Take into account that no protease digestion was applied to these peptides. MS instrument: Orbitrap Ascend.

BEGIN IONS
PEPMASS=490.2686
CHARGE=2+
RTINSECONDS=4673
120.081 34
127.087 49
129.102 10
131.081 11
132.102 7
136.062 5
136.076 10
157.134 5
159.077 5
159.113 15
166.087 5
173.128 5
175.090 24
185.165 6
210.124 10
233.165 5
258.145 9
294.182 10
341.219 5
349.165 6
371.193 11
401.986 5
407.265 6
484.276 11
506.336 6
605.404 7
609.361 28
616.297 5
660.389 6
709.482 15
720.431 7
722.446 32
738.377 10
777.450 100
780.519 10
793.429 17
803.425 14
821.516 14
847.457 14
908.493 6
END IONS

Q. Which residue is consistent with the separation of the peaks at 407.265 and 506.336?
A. The distance between the peaks is 99.071, which fits the residue mass of valine (V), 99.068.

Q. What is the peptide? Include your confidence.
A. AMGDVVIFK
Match probability: 0.99
Competing matches: nothing close

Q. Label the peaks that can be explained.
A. y7 (777.450), imm(F) (120.081), a2 (175.090), internal-GDVV (371.193), y1-H2O (129.102), y2 (294.182), y5 (605.404), y6 (720.431), y4 (506.336), y8 (908.493), y3 (407.265)